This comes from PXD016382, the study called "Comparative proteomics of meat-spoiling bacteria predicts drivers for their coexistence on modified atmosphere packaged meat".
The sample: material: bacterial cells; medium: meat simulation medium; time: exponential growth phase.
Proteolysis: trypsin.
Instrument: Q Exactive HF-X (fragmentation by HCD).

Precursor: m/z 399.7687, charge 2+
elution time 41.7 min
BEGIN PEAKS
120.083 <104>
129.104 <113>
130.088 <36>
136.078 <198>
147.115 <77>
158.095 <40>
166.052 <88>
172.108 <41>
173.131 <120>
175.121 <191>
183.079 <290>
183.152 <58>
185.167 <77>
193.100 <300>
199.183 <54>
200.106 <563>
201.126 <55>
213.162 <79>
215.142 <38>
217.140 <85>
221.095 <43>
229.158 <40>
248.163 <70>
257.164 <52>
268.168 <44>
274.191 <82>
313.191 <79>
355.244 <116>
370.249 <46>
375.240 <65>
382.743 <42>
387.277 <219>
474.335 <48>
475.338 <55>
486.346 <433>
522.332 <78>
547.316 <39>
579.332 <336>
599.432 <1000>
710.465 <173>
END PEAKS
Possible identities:
- AQLVLVR	0.99
Modified residues: none
Elemental formula: C36H67N11O9
Monoisotopic mass: 797.5123 Da
Error: +13.2 ppm
Bond coverage: 5 of 6
Protein: 2,3-bisphosphoglycerate-dependent phosphoglycerate mutase (gpmA, A0A9Q3SY27)
Precursor neutral mass: 797.523 Da
Assigned peaks: y1-NH3+ (158.095), a2+ (172.108), y1+ (175.121), b2-NH3+ (183.079), internal LV-CO (185.167), b2+ (200.106), internal LV (213.162), y2-NH3+ (257.164), y2+ (274.191), b3+ (313.191), y3-NH3+ (370.249), y3+ (387.277), y4+ (486.346), y5+ (599.432), y6-NH3+ (710.465)